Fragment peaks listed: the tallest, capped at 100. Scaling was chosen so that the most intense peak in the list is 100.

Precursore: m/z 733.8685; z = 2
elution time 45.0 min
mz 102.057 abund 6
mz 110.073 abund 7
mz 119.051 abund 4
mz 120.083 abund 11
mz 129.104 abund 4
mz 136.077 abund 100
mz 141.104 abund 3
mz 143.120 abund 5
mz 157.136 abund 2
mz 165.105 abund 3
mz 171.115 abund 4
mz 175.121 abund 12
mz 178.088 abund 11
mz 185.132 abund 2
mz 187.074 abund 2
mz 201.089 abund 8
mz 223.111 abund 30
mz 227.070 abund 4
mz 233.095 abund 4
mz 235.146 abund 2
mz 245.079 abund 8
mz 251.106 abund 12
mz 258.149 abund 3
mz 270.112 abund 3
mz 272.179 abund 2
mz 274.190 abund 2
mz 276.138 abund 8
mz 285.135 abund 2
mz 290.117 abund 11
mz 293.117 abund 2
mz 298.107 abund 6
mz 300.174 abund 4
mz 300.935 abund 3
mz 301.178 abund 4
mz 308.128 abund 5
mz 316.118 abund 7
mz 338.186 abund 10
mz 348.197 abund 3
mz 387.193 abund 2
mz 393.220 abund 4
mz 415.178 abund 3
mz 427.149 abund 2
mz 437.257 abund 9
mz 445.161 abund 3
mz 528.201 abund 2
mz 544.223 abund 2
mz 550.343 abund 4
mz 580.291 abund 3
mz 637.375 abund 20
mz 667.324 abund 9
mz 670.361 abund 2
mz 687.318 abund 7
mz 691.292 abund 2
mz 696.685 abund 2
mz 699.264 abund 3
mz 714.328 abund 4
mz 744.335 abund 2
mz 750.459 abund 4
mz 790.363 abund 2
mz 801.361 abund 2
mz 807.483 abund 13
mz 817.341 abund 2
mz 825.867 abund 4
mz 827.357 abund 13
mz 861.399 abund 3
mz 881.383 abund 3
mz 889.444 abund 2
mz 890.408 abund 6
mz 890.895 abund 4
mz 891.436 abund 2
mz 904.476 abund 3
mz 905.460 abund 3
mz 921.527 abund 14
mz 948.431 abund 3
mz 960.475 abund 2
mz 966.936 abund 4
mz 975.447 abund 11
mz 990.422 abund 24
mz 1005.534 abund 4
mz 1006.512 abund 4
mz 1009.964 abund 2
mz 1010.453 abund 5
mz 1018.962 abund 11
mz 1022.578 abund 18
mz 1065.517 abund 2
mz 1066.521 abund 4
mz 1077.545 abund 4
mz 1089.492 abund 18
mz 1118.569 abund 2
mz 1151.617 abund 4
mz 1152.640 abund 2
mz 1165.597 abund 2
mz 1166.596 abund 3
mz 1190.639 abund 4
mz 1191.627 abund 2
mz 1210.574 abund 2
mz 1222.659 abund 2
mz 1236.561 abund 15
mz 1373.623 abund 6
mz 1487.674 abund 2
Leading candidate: EDAETNGISIVYR
ID confidence: secure, 99%
Chemical formula: C62H99N17O24
Calculated monoisotopic mass: 1465.7049 Da
Protein's organism: Carnobacterium maltaromaticum
Neutral mass: 1465.722 Da
Termini: one end was not made by the enzyme
Order not fixed by the main ion series: E1-D2
Fragment ions:
mz,ion
102.057,a1
136.077,Imm-Y
143.120,internal GI-CO
171.115,internal GI
175.121,y1
187.074,internal DA
201.089,internal AE
227.070,b2-H2O
245.079,b2
258.149,internal GIS
298.107,b3-H2O
316.118,b3
338.186,y2
427.149,b4-H2O
437.257,y3
445.161,b4
528.201,b5-H2O
550.343,y4
637.375,y5
699.264,b7-H2O
750.459,y6
807.483,y7
921.527,y8
1022.578,y9
1151.617,y10
1222.659,y11

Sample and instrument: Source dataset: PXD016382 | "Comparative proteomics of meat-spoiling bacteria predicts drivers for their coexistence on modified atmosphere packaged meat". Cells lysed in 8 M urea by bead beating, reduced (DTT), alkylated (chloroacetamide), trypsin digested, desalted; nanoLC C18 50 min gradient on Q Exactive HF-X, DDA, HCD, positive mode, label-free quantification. The sample: material: bacterial cells; medium: meat simulation medium; time: exponential growth phase. For digestion, trypsin was used. Tandem mass spectra were obtained on Q Exactive HF-X by means of HCD fragmentation.